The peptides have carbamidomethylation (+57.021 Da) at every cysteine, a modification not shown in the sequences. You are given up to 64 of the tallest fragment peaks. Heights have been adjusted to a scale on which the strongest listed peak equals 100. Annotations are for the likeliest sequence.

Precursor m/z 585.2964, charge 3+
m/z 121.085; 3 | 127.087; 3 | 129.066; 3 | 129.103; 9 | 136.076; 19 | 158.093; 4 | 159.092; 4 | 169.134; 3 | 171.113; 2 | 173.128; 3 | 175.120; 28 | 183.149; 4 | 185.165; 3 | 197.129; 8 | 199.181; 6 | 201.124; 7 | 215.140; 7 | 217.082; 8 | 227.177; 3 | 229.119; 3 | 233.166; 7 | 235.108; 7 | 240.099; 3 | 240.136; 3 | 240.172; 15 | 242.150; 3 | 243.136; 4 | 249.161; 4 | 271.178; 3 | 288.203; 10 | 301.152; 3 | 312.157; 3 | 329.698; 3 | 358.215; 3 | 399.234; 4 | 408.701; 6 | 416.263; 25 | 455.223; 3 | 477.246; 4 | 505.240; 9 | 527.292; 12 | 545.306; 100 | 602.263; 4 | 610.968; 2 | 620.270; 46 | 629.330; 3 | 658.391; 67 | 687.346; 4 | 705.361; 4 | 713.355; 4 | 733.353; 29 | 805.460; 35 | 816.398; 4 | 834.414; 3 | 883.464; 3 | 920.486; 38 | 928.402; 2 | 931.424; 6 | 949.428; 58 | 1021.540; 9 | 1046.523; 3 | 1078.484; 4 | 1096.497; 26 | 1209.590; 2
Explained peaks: 158.09 [y1-NH3]; 175.12 [y1]; 197.13 [internal LT-H2O]; 201.12 [internal DL-CO]; 215.14 [internal LT]; 217.08 [internal TD]; 229.12 [internal DL]; 242.15 [internal QL]; 243.14 [internal LE]; 271.18 [y2-NH3]; 288.20 [y2]; 301.15 [b3]; 329.70 [y5^2]; 399.23 [y3-NH3]; 408.70 [b8-H2O^2]; 416.26 [y3]; 477.25 [a5]; 505.24 [b5]; 527.29 [y4-H2O]; 545.31 [y4]; 602.26 [b6-H2O]; 620.27 [b6]; 658.39 [y5]; 705.36 [a7]; 733.35 [b7]; 805.46 [y6]; 816.40 [b8-H2O]; 920.49 [y7]; 931.42 [b9-H2O]; 949.43 [b9]; 1021.54 [y8]; 1078.48 [b10-H2O]; 1096.50 [b10]; 1209.59 [b11]
Leading candidate: KGDGFDLTDFLEQLR
Estimated probability: 99%
Mods: none
Elemental formula: C78H120N20O26
Calculated monoisotopic mass: 1752.8683 Da
Mass error: -0.5 ppm
Matched intensity: 81%
Bond coverage: 11 of 14
Source protein: Signal recognition particle protein (ffh, A0A1B3F462)
Measured neutral mass: 1752.867 Da

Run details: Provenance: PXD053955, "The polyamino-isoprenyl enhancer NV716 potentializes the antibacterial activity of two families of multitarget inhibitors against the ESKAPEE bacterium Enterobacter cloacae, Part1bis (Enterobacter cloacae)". Derived from Enterobacter cloacae. Sample conditions: strain: ATCC 23355; material: cell lysate; extract: streptavidin enrichment of click-labelled proteins. The proteins had been digested by trypsin. The mass spectrometer used for acquisition was Q Exactive Plus. The software merged each recognised isotope cluster into one peak at charge 1.